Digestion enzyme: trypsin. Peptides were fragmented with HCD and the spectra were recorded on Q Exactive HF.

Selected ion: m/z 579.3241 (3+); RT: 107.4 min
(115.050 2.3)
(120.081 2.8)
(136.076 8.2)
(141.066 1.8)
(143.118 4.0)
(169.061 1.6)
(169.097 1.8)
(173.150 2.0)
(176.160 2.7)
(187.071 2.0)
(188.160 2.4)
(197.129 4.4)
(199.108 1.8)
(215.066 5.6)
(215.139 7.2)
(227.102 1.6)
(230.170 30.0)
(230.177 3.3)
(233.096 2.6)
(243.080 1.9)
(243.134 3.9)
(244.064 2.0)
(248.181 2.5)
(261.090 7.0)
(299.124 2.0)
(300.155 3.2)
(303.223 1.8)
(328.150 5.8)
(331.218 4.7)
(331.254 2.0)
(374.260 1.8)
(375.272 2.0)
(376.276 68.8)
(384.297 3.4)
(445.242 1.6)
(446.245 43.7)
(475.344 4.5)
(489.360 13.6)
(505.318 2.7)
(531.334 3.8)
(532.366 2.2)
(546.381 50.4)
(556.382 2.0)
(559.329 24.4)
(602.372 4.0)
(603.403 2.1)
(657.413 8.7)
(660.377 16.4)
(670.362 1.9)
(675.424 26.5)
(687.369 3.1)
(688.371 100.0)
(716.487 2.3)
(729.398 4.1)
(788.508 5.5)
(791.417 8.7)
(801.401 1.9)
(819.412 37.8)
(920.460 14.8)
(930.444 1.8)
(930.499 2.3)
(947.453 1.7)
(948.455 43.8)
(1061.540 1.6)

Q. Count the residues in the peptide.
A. Residue count: 11.

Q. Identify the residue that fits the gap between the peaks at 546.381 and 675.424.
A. Measured gap 129.043 versus residue mass 129.043: a match to glutamate (E).

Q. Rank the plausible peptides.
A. {"(+229.16)-TDLEMQ(+0.98)IEGLK(+229.16)": "confident"}

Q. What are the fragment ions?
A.
y1: 376.276
y2: 489.360
y3: 546.381
y4: 675.424
y5: 788.508
b1: 331.218
b2: 446.245
b3: 559.329
b4: 688.371
b5: 819.412
b6: 948.455
b7: 1061.540
y4-H2O: 657.413
b4-H2O: 670.362
b5-H2O: 801.401
b6-H2O: 930.444
a1: 303.223
a3: 531.334
a4: 660.377
a5: 791.417
a6: 920.460
int(EG-H2O): 169.061
int(EG): 187.071
int(LE-CO): 215.139
int(EM-CO): 233.096
int(EM-H2O): 243.080
int(LE): 243.134
int(EM): 261.090
int(IEG): 300.155
whole tag: 230.170